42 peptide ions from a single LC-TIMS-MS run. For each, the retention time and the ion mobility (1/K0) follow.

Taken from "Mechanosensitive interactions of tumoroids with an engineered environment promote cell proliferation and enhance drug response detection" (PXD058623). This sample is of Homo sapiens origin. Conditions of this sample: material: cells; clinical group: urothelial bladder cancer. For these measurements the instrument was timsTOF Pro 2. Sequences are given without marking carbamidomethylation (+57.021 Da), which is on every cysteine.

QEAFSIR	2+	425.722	17.2	0.767
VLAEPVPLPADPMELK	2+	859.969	36.2	1.071
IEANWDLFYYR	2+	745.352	37.4	0.972
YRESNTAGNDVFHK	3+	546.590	9.0	0.800
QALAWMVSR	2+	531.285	29.2	0.829
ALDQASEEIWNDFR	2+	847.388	35.8	1.027
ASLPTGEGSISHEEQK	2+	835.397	11.7	1.044
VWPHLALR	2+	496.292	26.4	0.830
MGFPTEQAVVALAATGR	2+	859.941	37.6	1.044
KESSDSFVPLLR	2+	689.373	28.3	0.930
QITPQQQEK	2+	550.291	6.7	0.838
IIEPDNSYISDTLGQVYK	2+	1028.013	34.9	1.159
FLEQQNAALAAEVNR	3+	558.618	23.8	0.767
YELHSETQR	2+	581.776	7.6	0.860
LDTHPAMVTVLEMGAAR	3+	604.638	32.4	0.893
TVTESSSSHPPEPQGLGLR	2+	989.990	17.2	1.114
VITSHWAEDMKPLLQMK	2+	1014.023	31.5	1.214
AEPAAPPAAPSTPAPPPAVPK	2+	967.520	20.5	1.108
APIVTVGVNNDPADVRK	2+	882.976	19.0	1.110
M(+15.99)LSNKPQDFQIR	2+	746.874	16.0	0.982
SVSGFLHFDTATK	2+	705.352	28.0	0.969
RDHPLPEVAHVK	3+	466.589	9.8	0.764
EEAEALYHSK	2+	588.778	9.5	0.873
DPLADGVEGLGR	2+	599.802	27.1	0.879
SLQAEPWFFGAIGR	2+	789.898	40.4	0.997
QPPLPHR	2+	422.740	8.1	0.762
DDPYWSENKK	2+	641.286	11.8	0.891
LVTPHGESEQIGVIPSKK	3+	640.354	15.9	0.894
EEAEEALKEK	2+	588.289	8.2	0.892
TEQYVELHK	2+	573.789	11.4	0.866
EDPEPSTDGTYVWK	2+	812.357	22.8	0.996
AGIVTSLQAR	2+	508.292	18.9	0.814
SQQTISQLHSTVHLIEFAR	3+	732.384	29.1	0.914
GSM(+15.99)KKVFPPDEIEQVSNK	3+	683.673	21.8	0.920
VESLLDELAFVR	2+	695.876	41.6	0.987
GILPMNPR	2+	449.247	22.7	0.774
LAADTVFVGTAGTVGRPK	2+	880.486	24.5	1.178
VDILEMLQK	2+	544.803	37.6	0.823
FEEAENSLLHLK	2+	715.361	25.5	0.983
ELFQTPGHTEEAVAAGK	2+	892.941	18.8	1.174
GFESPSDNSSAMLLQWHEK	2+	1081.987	30.2	1.156
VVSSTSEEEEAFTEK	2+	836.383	16.8	0.995